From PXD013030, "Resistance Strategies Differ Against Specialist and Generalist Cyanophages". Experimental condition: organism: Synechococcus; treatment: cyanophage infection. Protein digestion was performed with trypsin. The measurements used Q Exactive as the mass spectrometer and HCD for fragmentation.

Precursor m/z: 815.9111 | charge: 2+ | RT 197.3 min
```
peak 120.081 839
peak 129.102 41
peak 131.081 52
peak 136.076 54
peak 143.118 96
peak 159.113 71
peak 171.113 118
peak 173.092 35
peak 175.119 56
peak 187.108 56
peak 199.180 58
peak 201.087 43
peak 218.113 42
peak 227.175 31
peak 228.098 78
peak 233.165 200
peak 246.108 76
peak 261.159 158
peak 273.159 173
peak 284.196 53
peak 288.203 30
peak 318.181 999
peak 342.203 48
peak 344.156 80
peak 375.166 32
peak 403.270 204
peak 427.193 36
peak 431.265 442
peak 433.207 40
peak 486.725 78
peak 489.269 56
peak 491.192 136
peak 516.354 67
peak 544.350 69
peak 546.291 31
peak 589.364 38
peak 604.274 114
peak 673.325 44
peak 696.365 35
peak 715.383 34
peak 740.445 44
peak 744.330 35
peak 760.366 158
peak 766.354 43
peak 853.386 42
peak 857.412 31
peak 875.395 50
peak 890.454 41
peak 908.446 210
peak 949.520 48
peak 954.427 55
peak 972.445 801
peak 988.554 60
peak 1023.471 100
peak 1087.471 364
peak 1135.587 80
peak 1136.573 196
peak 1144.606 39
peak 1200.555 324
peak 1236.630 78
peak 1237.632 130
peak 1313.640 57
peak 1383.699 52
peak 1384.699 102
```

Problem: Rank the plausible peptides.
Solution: GLFIIDPDGVIM[Oxidation]HST
Certainty: 99%

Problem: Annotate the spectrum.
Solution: 120.081 is imm(F); 143.118 is a2; 171.113 is b2; 199.180 is internal II-CO; 227.175 is internal II; 233.165 is internal LF-CO; 261.159 is internal LF; 318.181 is b3; 342.203 is internal IID; 344.156 is y3; 403.270 is a4; 427.193 is y4-CH4SO; 431.265 is b4; 486.725 is y9 2+; 489.269 is internal FIID; 491.192 is y4; 516.354 is a5; 544.350 is b5; 604.274 is y5; 696.365 is y7-CH4SO; 760.366 is y7; 875.395 is y8; 908.446 is y9-CH4SO; 954.427 is y9-H2O; 972.445 is y9; 1023.471 is y10-CH4SO; 1087.471 is y10; 1200.555 is y11; 1313.640 is y12

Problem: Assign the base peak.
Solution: m/z 318.181 is b3: the first 3 residues (GLF), charge 1+.

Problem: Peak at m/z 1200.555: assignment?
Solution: It is y11 at m/z 1200.555: the last 11 residues (IDPDGVIMHST), charge 1+.

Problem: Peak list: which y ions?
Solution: y3, y4, y5, y7, y8, y9, y10, y11 and y12.

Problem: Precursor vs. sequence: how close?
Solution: Theoretical m/z = 815.9109, thus error = +0.2 ppm.